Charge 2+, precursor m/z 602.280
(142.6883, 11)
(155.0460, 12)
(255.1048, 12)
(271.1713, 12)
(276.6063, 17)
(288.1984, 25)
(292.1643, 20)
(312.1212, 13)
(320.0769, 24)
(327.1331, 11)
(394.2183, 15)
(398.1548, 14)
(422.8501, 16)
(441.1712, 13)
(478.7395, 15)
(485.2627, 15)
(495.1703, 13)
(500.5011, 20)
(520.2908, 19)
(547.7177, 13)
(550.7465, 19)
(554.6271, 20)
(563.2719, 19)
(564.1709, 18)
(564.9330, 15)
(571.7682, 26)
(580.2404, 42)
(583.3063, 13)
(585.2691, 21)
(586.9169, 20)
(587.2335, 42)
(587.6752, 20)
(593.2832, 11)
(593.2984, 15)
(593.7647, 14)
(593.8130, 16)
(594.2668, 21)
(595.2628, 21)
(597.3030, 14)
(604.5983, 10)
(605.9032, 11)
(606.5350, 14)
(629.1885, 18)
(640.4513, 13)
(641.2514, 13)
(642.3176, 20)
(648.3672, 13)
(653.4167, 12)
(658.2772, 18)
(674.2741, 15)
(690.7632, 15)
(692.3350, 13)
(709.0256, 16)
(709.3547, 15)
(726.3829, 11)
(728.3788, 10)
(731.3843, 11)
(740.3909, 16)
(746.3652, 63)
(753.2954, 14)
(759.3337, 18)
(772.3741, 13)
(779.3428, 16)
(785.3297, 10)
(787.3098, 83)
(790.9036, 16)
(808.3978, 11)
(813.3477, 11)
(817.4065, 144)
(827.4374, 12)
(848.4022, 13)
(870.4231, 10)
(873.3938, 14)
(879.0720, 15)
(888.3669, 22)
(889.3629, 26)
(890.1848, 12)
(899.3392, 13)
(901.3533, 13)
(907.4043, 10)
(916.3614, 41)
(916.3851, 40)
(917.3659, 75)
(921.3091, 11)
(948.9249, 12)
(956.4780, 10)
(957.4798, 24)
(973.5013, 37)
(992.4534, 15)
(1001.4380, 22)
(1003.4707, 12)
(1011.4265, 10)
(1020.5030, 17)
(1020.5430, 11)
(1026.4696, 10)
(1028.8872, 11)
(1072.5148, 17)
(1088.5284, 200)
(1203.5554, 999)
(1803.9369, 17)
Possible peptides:
* DDRAEAEEIR - 99%
Modifications: none
Theoretical neutral mass: 1202.5527 Da
Backbone bonds with an ion: 7 of 9
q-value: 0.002
Source protein: Leucine-rich repeat-containing protein 23 (Lrrc23, O35125)
Organism: Mus musculus
Fragment matches: y2 (288.1984) | b4-17 (441.1712) | y8-17^2+ (478.7395) | b5 (587.2335) | p-17^2+ (593.7647) | b6-17 (641.2514) | b6 (658.2772) | y6 (746.3652) | y7 (817.4065) | a8 (888.3669) | b8-17 (899.3392) | b8 (916.3614) | y8-17 (956.4780) | y8 (973.5013) | b9-18 (1011.4265) | y9 (1088.5284) | p (1203.5554)

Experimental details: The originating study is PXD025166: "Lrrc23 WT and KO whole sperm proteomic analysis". Organism: Mus musculus. Recorded for this sample: material: sperm; genotype: wild type; extract: urea lysate, trypsin digest. The proteins underwent trypsin digestion. Instrument used: timsTOF Pro.